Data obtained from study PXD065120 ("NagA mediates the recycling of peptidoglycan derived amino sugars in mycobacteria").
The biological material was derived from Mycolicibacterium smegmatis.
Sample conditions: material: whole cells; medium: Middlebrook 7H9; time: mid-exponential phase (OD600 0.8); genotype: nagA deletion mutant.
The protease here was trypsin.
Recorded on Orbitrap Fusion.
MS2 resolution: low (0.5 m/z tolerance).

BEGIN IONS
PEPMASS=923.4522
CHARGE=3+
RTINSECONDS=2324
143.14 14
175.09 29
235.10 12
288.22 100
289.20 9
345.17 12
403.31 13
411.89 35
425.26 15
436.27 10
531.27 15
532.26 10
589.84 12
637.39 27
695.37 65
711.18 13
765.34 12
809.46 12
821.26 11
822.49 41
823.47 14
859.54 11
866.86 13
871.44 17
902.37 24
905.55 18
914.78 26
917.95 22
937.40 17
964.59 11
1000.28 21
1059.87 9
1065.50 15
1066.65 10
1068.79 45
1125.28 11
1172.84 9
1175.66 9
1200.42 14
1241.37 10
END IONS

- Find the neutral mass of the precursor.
  2767.335 Da, which is the difference m/z − 1.00728 multiplied by 3.

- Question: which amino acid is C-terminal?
  The residue is arginine (R).

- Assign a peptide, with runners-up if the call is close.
  GLM(ox)TTIHAYTQDQNLQDGPHKDLR
Est. probability: 99%

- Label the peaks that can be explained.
  175.09: y1 +R; 288.22: y2 +L; 403.31: y3 +D; 531.27: y4 +K; 765.34: y6 +PH; 822.49: y7 +G; 411.89: y7++; 937.40: y8 +D; 1065.50: y9 +Q; 589.84: y10++ +L; 711.18: y12++ +QN; 964.59: y16++; 1000.28: y17++ +A; 1068.79: y18++ +H; 1125.28: y19++ +I; 1175.66: y20++ +T; 866.86: y22+++ +M(ox)T; 1241.37: b22++; 143.14: a2; 823.47: y7 13C; 1066.65: y9 13C